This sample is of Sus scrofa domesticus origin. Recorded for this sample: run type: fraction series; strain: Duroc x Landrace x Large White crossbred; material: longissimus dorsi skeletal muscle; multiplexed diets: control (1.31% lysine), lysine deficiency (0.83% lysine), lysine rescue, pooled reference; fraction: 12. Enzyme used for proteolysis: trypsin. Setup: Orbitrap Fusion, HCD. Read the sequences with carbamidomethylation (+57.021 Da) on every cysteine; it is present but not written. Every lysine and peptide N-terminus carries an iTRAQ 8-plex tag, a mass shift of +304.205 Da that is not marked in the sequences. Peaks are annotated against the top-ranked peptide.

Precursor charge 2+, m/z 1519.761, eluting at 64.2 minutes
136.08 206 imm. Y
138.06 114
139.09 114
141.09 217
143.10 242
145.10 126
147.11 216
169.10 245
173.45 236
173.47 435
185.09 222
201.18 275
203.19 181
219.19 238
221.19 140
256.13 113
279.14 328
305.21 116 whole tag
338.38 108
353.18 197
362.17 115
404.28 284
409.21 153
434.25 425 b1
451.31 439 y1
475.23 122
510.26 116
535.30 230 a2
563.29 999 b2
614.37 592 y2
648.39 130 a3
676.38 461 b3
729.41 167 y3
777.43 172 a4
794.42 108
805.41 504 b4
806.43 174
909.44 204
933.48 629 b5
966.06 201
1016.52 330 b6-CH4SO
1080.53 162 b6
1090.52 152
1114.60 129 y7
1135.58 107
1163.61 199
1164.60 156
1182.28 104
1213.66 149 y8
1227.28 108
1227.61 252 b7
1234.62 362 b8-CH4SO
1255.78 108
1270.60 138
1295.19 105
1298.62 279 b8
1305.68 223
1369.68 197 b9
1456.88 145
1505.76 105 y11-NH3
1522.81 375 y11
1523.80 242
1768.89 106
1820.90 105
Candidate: EEIEQM[+15.9949]FAAFPPDVTGNLDYK, 99%
PTMs: oxidation on M6 | Elemental formula: C123[13C]14H208N30[15N]2O43S | Calculated mass: 3037.5204 Da | Neutral mass: 3037.507 Da | Order taken from the database: P11-D13, T15-L18